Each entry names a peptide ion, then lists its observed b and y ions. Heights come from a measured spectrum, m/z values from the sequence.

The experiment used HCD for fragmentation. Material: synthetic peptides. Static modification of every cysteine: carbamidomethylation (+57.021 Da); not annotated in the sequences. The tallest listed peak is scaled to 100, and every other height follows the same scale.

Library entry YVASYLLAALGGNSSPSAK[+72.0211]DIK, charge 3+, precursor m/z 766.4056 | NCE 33
147.11 22 y1
260.20 15 y2
263.14 35 b2
334.18 9 b3
375.22 12 y3
415.73 12 y7++
575.34 19 y4
733.41 13 y6
810.44 11 b7
830.46 100 y7
917.49 31 y8
952.51 10 b9
1004.53 18 y9
1118.57 8 y10
1175.59 11 y11
1232.61 39 y12
1345.70 9 y13

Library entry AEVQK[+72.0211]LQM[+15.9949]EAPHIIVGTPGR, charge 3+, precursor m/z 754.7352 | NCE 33
175.12 7 y1
201.09 89 b2
232.14 1 y2
300.16 21 b3
329.19 25 y3
428.21 9 b4
430.24 7 y4
475.28 13 y9++
487.26 52 y5
523.81 23 y10++
559.33 10 y11++
586.33 52 y6
608.80 1 b10++
623.85 6 y12++
628.33 16 b5
697.37 27 y13++
699.41 74 y7
741.41 4 b6
761.40 20 y14++
812.50 33 y8
817.94 38 y15++
869.47 1 b7
918.00 24 y16++
949.56 14 y9
967.51 19 b17++
982.03 5 y17++
1016.51 2 b8
1031.56 3 y18++
1046.61 100 y10
1117.65 22 y11
1216.59 1 b10
1246.69 18 y12
1393.73 8 y13
1521.78 4 y14
1634.87 4 y15

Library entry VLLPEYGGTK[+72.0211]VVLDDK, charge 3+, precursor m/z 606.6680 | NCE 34
147.11 16 y1
189.09 2 y3++
213.16 100 b2
262.14 47 y2
295.16 2 y5++
326.24 10 b3
377.17 35 y3
444.76 1 y7++
490.25 45 y4
552.34 5 b5
589.32 57 y5
688.39 47 y6
715.40 3 b6
746.88 12 y13++
803.42 3 y14++
829.45 2 b8
888.50 13 y7
930.49 3 b9
989.55 4 y8
1046.57 7 y9
1103.59 14 y10
1130.61 2 b10
1266.66 17 y11
1395.70 6 y12

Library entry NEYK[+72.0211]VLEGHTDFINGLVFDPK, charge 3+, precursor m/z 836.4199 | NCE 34
147.11 13 y1
244.09 31 b2
244.17 100 y2
359.19 7 y3
407.16 19 b3
506.26 12 y4
605.33 9 y5
607.27 7 b4
775.43 6 y7
844.92 5 y15++
889.48 11 y8
901.46 4 y16++
950.99 3 y17++
1149.63 4 y10
1264.66 4 y11
1365.70 5 y12
1559.79 7 y14

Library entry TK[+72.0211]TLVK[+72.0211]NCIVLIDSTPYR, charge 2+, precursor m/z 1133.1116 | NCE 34
175.12 27 y1
302.17 73 b2
403.22 100 b3
435.24 35 y3
516.30 22 b4
536.28 10 y4
615.37 14 b5
623.31 100 y5
738.34 66 y6
851.43 44 y7
964.51 72 y8
1063.58 62 y9
1176.66 38 y10

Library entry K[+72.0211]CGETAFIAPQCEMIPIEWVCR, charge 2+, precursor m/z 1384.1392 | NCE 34
175.12 51 y1
418.18 100 b3
859.40 12 y13++
1905.85 26 b16
2018.94 10 b17